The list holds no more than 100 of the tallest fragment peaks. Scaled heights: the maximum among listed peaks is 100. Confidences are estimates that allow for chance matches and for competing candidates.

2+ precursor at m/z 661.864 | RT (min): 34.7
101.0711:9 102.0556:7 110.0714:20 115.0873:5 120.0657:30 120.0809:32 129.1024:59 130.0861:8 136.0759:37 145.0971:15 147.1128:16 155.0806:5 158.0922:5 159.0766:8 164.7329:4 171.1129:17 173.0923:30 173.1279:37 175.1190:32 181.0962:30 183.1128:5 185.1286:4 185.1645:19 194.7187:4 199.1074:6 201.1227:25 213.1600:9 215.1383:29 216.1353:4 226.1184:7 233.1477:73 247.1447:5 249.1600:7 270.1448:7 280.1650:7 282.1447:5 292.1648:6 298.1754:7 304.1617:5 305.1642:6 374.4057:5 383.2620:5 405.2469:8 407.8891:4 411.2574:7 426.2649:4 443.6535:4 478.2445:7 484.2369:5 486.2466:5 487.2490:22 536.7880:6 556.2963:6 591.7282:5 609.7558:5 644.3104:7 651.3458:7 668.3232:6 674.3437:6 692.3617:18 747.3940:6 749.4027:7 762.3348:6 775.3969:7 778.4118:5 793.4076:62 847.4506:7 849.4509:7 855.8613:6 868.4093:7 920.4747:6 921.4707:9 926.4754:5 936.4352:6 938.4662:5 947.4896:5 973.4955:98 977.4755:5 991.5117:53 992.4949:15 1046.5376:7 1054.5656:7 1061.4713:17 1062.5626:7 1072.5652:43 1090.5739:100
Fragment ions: 120.07 is y1+ +T; 233.15 is y2+ +I; 292.16 is b2+ +KY; 405.25 is b3+ +I; 692.36 is b6+ +GTE; 793.41 is b7+ +T; 991.51 is b9+ +PT; 1090.57 is b10+ +V; 102.06 is y1-H2O+; 215.14 is y2-H2O+; 674.34 is b6-H2O+; 775.40 is b7-H2O+; 973.50 is b9-H2O+; 487.25 is b9-H2O++; 1072.57 is b10-H2O+; 536.79 is b10-H2O++; 159.08 is int. GT; 171.11 is int. IG; 173.13 is int. TV-CO; 181.10 is int. TP-H2O; 183.11 is int. TV-H2O; 185.16 is int. VI-CO; 199.11 is int. TP; 201.12 is int. TV; 213.16 is int. VI; 280.17 is int. PTV-H2O; 298.18 is int. PTV; 411.26 is int. PTVI; 136.08 is imm Y
Candidate: KYIGTETPTVIT
Certainty: 0.99
Elemental formula: C60H99N13O20
Cleavages seen: 7 of 11
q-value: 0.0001
Source protein: Glucosephosphate-mutase GPM1 (TGGT1_285980B, S7UP20)
Residues: 296-307
Species: Toxoplasma gondii

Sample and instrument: The sample is from Toxoplasma gondii GT1. The proteins underwent trypsin digestion. Data acquired on Q Exactive Plus.